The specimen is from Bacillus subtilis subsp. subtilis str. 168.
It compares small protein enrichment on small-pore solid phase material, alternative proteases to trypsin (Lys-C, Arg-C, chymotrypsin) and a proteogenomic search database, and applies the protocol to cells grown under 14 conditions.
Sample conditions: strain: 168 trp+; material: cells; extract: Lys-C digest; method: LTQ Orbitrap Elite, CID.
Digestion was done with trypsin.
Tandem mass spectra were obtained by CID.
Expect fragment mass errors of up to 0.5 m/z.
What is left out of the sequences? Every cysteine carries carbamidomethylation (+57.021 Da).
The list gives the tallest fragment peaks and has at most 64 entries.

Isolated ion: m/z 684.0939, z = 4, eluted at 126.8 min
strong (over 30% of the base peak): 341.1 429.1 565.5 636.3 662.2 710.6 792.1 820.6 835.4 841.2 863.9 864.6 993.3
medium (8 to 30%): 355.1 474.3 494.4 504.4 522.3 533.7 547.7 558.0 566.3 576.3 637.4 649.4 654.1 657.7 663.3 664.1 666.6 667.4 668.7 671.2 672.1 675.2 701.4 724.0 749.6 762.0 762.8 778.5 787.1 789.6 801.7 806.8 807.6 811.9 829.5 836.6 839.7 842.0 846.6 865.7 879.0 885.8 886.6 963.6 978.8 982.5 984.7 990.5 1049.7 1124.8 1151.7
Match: VISWYDNESGYSNRVVDLAAYIAK
ID confidence: very strong
Alternatives: none
Modifications: none
Theoretical neutral mass: 2732.3446 Da
Precursor error: +0.7 ppm
Matched intensity: 51%
Backbone bonds with an ion: 13 of 23
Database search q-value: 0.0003
Source protein: Glyceraldehyde-3-phosphate dehydrogenase 1 (gapA, P09124)
Organism: Bacillus subtilis
Interpreted peaks: 494.4 y4, 565.5 y5, 636.3 y6, 749.6 y7, 864.6 y8, 963.6 y9, 710.6 y13(2+), 792.1 y14(2+), 820.6 y15(2+), 863.9 y16(2+), 1124.8 y20(2+), 841.2 y22(3+), 649.4 b5, 1151.7 b10, 993.3 b17(2+), 1049.7 b18(2+), 846.6 y8-H2O, 990.5 b8-NH3, 566.3 y5 M+1, 637.4 y6 M+1, 865.7 y8 M+1